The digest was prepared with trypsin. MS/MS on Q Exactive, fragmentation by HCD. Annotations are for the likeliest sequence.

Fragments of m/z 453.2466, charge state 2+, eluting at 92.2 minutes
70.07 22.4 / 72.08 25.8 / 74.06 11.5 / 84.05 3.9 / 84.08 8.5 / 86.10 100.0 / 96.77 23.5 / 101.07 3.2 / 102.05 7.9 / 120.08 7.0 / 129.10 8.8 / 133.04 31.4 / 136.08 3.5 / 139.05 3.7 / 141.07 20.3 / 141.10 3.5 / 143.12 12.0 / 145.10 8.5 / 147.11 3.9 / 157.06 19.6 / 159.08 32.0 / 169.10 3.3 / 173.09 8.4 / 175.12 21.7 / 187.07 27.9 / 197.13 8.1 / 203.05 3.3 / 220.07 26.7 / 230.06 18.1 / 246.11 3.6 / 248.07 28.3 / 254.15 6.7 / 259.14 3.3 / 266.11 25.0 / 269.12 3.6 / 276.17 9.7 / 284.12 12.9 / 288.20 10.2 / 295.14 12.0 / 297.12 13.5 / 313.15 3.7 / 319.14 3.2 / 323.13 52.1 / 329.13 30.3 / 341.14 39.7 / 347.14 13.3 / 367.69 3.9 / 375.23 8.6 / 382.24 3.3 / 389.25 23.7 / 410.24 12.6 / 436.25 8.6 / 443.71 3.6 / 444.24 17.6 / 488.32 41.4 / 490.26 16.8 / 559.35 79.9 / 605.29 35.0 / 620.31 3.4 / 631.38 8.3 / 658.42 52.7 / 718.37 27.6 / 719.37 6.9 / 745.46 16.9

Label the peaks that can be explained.
86.10 immonium L/I, 559.35 y5, 658.42 y6, 133.04 a1, 329.13 b3-H2O, 248.07 b2, 220.07 a2, 72.08 immonium V, 175.12 y1, 230.06 b2-H2O, 444.24 prec-H2O++, 745.46 y7, 347.14 b3, 74.06 immonium T, 276.17 y2, 375.23 y3, 259.14 y2-NH3, 319.14 a3

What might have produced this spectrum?
C[Carbamidomethyl]SVIAVTR
Assignment confidence: near certain

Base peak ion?
The identity of the m/z 86.10 peak is immonium L/I: the immonium ion of leucine or isoleucine.

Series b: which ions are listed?
b2 and b3.

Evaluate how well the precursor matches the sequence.
Computed m/z 453.2473, giving -1.5 ppm error.

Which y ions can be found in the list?
y1, y2, y3, y5, y6 and y7.